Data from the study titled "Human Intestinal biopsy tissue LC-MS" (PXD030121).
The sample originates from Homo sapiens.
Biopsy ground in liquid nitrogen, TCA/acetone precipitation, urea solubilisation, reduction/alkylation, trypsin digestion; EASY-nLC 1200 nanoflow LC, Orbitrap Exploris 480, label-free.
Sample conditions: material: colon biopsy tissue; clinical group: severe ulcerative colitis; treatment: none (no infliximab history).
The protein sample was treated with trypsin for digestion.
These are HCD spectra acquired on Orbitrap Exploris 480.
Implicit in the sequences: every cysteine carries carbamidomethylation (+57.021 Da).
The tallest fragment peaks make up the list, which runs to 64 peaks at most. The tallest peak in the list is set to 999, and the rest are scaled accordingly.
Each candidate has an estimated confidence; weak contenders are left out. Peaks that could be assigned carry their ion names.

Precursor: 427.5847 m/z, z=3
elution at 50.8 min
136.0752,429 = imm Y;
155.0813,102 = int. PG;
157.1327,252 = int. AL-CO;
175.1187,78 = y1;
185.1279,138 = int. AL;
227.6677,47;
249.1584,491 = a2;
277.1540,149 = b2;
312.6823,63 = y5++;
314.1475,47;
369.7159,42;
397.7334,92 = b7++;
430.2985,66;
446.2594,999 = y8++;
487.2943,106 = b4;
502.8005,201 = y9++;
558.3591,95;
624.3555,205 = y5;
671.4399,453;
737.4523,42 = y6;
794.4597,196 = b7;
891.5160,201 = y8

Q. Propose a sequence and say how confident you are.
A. LYLPGLHQALR, probability 0.99